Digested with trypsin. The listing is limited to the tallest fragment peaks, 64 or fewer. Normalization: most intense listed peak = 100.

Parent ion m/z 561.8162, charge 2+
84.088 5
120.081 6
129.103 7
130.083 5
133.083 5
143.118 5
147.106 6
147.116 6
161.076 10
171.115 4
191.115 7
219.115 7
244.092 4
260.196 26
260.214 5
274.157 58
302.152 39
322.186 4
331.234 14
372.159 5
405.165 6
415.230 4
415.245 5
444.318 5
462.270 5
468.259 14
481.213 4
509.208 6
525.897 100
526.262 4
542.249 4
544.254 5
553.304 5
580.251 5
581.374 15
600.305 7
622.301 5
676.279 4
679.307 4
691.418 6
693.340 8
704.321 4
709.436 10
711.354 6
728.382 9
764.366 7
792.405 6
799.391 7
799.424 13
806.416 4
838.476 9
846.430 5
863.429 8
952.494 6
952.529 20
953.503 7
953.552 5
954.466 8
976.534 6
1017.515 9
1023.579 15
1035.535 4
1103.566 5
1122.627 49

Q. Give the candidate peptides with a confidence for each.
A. VANEQHIALK
Match probability: 99%

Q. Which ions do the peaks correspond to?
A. 129.10 y_1-H2O, 143.12 a_2, 171.12 b_2, 260.20 y_2, 322.19 int(HIA), 331.23 y_3, 444.32 y_4, 468.26 y_8-NH3^2+, 509.21 int(NEQH), 542.25 b_5, 553.30 prec-NH3^2+, 581.37 y_5, 679.31 b_6, 709.44 y_6, 792.41 b_7, 838.48 y_7, 863.43 b_8, 952.53 y_8, 976.53 b_9, 1122.63 prec

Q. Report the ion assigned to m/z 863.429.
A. The peak at m/z 863.429 is assigned to b_8, which represents the first 8 residues (VANEQHIA), charge 1+.

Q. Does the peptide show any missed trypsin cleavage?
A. No missed cleavages.

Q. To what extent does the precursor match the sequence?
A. The calculated m/z equals 561.8169; accordingly, the error equals -1.3 ppm.

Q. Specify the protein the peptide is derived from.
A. Aminodeoxyfutalosine nucleosidase (BB432_01310, A0AAX0RL35, Helicobacter pylori), residues 135 to 144 (not unique: other genes encoding it, 11).